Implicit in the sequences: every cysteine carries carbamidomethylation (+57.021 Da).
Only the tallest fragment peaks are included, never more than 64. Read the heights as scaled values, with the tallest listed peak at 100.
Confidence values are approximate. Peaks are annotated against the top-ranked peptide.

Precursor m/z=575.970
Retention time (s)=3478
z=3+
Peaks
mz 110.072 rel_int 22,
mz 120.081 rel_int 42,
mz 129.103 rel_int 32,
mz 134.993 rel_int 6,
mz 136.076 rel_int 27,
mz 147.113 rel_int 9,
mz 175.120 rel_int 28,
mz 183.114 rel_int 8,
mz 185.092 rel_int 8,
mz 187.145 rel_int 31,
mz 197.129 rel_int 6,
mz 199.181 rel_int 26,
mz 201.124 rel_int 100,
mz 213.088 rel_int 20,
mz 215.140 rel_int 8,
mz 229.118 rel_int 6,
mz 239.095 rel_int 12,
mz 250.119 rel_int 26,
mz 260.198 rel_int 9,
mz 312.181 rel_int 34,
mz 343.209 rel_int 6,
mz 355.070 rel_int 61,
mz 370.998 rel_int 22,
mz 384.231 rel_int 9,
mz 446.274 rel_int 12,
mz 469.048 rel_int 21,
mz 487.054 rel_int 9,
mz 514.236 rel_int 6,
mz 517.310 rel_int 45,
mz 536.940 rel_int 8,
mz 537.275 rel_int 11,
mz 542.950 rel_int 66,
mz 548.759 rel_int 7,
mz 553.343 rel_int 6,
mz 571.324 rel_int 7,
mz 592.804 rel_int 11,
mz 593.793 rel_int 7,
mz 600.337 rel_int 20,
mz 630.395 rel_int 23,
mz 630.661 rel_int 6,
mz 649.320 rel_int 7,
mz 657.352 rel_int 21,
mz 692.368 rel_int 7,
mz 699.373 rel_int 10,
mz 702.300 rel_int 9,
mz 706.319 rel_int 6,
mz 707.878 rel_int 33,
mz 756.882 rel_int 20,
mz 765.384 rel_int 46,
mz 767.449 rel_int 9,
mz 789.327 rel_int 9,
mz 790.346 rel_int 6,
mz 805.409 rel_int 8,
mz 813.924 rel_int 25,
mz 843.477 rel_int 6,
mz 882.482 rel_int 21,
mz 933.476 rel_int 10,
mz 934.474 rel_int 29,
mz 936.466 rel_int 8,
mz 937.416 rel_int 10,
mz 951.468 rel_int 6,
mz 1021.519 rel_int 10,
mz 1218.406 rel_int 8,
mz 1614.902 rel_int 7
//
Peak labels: 110.07 immonium H; 120.08 immonium F; 175.12 y1; 197.13 b2; 384.23 y7++; 446.27 y4; 517.31 y5; 542.95 y15+++; 548.76 b10++; 600.34 y11++; 630.40 y6; 657.35 y12++; 707.88 y13++; 756.88 y14-NH3++; 765.38 y14++; 767.45 y7; 805.41 y15-NH3++; 813.92 y15++; 882.48 y8
Top hit: VPDTNGFIDHLASLAR
Certainty: high, 99%
Molecular formula: C76H120N22O24
From protein: Telomerase-binding protein EST1A (SMG6, Q86US8)
Protein's organism: Homo sapiens
Precursor neutral mass: 1724.888 Da
Residues whose order the peaks leave open: G6-I8, S13-A15

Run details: The material is from Homo sapiens. The technique used to fragment the peptides was HCD.